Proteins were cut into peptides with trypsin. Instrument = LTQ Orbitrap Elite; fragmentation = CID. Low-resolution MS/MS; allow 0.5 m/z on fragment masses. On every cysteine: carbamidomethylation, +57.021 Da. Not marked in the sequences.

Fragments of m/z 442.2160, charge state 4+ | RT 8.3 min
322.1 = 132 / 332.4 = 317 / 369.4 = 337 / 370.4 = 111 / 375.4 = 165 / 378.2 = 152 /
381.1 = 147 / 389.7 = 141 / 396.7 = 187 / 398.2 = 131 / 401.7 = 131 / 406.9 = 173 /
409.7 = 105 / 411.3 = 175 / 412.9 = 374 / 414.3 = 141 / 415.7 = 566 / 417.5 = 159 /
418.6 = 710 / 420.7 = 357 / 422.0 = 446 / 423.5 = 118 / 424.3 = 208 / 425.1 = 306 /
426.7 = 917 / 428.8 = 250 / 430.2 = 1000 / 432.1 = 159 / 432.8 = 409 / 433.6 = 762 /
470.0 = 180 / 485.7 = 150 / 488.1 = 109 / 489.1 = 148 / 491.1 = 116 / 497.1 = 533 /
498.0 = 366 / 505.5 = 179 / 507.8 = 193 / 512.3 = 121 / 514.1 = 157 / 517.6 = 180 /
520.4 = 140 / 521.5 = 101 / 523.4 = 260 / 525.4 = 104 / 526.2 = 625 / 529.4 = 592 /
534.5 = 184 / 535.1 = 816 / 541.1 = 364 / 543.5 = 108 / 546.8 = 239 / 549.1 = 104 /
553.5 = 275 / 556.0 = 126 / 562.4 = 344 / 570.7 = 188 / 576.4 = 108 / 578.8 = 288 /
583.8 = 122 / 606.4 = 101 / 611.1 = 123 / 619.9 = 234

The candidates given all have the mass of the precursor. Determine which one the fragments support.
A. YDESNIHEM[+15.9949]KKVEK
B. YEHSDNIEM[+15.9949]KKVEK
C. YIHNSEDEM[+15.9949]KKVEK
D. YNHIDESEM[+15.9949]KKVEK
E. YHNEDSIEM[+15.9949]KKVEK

Answer: D
Looking at matched b and y ions, we get 9 for A, 9 for B, 11 for C, 13 for D and 10 for E.

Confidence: 99%
Fragment annotation: b7^2 at 430.2, y9^2 at 562.4, y10^2 at 619.9, y3 or y9^3 at 375.4